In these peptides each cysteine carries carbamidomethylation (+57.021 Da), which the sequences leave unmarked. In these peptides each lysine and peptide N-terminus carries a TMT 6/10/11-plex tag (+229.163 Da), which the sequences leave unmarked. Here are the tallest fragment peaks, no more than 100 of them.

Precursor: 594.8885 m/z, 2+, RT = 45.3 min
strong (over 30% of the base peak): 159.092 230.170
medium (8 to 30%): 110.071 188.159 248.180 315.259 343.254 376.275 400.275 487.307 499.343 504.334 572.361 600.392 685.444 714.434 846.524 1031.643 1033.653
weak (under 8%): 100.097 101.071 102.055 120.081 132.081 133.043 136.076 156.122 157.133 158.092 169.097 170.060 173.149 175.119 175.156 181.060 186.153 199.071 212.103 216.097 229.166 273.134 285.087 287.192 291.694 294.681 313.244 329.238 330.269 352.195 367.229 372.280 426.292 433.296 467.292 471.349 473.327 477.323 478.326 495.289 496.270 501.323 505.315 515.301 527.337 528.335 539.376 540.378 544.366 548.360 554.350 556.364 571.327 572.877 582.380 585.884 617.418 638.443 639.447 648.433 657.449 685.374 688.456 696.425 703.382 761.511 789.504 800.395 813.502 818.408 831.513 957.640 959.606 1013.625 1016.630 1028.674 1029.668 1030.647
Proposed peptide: LGTALQK - 0.70; or IGTALQK - 0.30
The sequence fits with Ile and with Leu.
Neutral mass: 1187.762 Da
Explained peaks (best match):
* 230.170 = tag ion
* 376.275 = y1
* 400.275 = b2
* 343.254 = b1
* 315.259 = a1
* 846.524 = y6
* 504.334 = y2
* 487.307 = y2-NH3
* 600.392 = y3-NH3
* 572.361 = b4
* 685.444 = b5
* 617.418 = y3
* 501.323 = b3
* 372.280 = a2
* 688.456 = y4
* 813.502 = b6
* 789.504 = y5
* 585.884 = precursor-H2O(2+)
* 473.327 = a3
* 544.366 = a4
* 101.071 = imm Q
* 657.449 = a5
* 554.350 = b4-H2O

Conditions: Organism(s): Oreochromis niloticus niloticus. Protein digestion was performed with trypsin. Instrument: Q Exactive; fragmentation: HCD.